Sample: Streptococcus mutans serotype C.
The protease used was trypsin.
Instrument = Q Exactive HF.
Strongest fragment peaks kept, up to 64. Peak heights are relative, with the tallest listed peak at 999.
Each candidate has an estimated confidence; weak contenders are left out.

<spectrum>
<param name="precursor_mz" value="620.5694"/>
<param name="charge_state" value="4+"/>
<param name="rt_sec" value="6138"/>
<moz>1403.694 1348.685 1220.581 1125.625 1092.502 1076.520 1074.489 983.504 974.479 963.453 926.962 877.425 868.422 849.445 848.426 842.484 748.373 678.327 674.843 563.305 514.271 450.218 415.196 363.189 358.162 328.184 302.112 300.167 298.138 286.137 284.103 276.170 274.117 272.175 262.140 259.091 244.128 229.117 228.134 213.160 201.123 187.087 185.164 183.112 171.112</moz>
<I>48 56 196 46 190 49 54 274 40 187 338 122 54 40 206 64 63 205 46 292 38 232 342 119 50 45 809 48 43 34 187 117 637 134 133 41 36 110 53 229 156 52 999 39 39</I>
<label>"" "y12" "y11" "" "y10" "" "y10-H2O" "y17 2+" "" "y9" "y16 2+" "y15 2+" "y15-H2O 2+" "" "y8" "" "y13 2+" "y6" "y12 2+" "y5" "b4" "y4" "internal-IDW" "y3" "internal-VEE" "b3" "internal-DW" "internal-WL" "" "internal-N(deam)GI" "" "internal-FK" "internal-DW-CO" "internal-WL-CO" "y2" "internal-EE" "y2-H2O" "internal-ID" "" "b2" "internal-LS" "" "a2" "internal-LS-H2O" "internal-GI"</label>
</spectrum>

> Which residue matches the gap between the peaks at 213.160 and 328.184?
Gap 115.024: aspartate (D), residue mass 115.027.

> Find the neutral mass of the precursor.
A neutral mass of 2478.248 Da follows from (m/z − 1.00728) × 4.

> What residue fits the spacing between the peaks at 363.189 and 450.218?
They sit 87.029 apart, and that matches serine (S) (residue mass 87.032).

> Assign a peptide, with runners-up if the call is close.
VIDWLVEEFKKEN(deam)GIDLSTDK
Assignment confidence: near certain

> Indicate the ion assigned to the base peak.
mz=185.164; ion=a2; description=the first 2 residues (VI), charge 1+, minus CO